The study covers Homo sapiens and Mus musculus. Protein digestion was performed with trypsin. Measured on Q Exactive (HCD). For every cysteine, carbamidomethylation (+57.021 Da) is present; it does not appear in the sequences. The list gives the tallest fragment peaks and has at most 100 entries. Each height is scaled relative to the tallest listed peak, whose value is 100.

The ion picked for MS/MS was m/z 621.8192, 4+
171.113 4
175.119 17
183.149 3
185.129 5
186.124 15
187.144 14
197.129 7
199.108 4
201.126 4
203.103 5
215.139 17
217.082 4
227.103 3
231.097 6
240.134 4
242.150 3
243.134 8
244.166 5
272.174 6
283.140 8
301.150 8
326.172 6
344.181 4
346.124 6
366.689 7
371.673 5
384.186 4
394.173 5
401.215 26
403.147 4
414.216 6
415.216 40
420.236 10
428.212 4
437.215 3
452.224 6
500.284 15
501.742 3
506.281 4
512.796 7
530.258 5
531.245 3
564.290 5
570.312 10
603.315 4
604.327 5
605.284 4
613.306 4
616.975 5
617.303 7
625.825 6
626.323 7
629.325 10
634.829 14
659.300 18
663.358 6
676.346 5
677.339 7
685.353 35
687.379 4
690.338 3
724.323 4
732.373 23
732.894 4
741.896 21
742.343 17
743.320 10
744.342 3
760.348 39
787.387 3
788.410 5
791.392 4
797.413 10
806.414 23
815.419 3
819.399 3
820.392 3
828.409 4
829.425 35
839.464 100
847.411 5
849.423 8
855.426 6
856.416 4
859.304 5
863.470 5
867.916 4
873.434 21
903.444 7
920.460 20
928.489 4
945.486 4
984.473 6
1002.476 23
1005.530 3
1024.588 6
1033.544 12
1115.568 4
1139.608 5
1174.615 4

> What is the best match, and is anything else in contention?
#1 KQDTGETIELTEDGKPLEVPER: 99%

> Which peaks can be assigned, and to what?
175.119 y1 | 186.124 int(GK) | 187.144 int(TI-CO) | 197.129 int(VP) | 199.108 int(PE-CO) | 203.103 int(ET-CO) | 215.139 int(TI) | 217.082 int(DT) | 227.103 int(PE) | 231.097 int(ET) | 240.134 b2-NH3 | 243.134 int(IE) | 301.150 int(DGK) | 326.172 int(EVP) | 344.181 int(ETI) | 346.124 int(TED) | 371.673 b7-H2O^2+ | 384.186 y3-NH3 | 401.215 y3 | 403.147 int(DTGE) | 420.236 y7^2+ | 428.212 b8-H2O^2+ | 500.284 y4 | 501.742 b9^2+ | 512.796 y9^2+ | 530.258 b5 | 570.312 y10^2+ | 625.825 y11-H2O^2+ | 626.323 y11-H2O^2+ M+1 | 629.325 y5 | 634.829 y11^2+ | 659.300 b6 | 676.346 y12-H2O^2+ | 685.353 y12^2+ | 732.894 y13-H2O^2+ | 741.896 y13^2+ | 742.343 b7-H2O | 743.320 b7-NH3 | 760.348 b7 | 797.413 y14-H2O^2+ | 806.414 y14^2+ | 839.464 y7 | 855.426 b8-H2O | 873.434 b8 | 984.473 b9-H2O | 1002.476 b9 | 1024.588 y9 | 1115.568 b10 | 1139.608 y10
Probably mixed in: ALQNHVGEALPPEMVTR (3+), giving 185.129 b2 | 564.290 b5 | 663.358 b6 | 732.373 y6 | 829.425 y7 | 849.423 b8 | 920.460 b9 | 1033.544 b10